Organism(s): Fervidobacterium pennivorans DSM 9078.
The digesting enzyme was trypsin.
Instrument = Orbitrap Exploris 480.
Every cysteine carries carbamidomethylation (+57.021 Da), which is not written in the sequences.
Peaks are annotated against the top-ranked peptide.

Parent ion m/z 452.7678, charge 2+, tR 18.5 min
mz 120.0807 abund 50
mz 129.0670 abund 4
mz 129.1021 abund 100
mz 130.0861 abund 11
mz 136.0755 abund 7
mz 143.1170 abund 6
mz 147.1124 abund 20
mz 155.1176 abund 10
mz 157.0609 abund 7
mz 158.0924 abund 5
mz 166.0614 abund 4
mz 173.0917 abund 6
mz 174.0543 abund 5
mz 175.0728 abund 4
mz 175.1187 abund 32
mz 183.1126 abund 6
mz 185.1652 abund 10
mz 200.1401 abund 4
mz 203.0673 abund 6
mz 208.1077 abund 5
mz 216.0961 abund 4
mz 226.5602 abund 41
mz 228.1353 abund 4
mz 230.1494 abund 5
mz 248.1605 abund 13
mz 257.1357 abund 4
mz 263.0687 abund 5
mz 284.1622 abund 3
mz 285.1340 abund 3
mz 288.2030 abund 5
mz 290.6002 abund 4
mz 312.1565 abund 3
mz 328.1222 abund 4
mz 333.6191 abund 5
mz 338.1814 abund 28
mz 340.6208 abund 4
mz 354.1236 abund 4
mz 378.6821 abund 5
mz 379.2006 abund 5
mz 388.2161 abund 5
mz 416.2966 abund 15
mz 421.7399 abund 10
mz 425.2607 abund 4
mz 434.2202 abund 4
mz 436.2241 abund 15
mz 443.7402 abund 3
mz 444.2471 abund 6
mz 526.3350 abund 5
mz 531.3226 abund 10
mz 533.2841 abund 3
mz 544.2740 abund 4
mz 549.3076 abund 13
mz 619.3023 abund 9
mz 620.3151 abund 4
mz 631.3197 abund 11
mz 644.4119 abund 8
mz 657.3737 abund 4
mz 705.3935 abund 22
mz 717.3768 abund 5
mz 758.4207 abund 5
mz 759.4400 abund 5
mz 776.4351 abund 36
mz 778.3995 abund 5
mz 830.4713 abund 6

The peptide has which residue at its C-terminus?
K, lysine.

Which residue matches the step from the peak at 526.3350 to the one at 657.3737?
The gap comes to 131.0387. The residue that fits is methionine (M), residue mass 131.0405.

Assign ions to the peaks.
mz,ion
147.1124,y1 +K
248.1605,y2 +T
379.2006,y3 +M
436.2241,y4 +G
549.3076,y5 +I
705.3935,y7 +GV
776.4351,y8 +A
200.1401,b2 +KA
526.3350,b6
657.3737,b7 +M
758.4207,b8 +T
129.1021,y1-H2O
130.0861,y1-NH3
230.1494,y2-H2O
183.1126,b2-NH3
444.2471,parent-NH3²⁺
228.1353,internal AGV

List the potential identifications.
KAGVIGMTK
P(correct): 99%

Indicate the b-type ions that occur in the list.
b2, b6, b7 and b8.

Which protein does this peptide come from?
Ketoreductase domain-containing protein (Ferpe_0221, H9UA29), residues 149 to 157.

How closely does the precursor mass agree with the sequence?
The calculated m/z is 452.7679, so the error is -0.1 ppm.